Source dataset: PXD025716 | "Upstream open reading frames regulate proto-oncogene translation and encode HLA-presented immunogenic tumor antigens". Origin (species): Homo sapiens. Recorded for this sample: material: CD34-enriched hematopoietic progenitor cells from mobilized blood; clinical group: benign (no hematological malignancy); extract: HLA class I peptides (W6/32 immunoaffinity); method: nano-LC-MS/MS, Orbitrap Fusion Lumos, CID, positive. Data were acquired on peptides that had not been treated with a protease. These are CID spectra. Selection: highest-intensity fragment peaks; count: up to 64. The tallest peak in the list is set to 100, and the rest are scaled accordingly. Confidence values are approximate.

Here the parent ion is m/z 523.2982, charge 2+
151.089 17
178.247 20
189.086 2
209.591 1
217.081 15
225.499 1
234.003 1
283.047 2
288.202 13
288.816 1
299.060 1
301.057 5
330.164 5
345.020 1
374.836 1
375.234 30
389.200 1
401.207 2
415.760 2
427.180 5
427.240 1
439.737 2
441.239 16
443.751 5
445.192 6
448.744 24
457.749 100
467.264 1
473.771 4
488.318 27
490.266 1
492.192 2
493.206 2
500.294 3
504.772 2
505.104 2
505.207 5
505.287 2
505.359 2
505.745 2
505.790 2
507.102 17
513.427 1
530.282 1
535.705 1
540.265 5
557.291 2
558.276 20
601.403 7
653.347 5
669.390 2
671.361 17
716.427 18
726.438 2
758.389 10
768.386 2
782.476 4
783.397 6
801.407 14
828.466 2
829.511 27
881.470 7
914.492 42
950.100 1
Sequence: SELDLISRL - very high, 99%
PTMs: none; Elemental formula: C45H80N12O16; Mass error: +0.3 ppm; Intensity explained: 69%; Cleavages seen: 7 of 8; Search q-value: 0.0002; Stretches of unproven order: S1-E2
Peak assignments: b8++ = 457.749, b8 = 914.492, y3 = 375.234, y7 = 829.511, y4 = 488.318, b8-H2O++ = 448.744, b5 = 558.276, y6 = 716.427, b6 = 671.361, b2 = 217.081, y2 = 288.202, b7 = 758.389, y5 = 601.403, b4 = 445.192, b3 = 330.164, b5-H2O = 540.265, b4-H2O = 427.180, b6-H2O = 653.347, a2 = 189.086, a5 = 530.282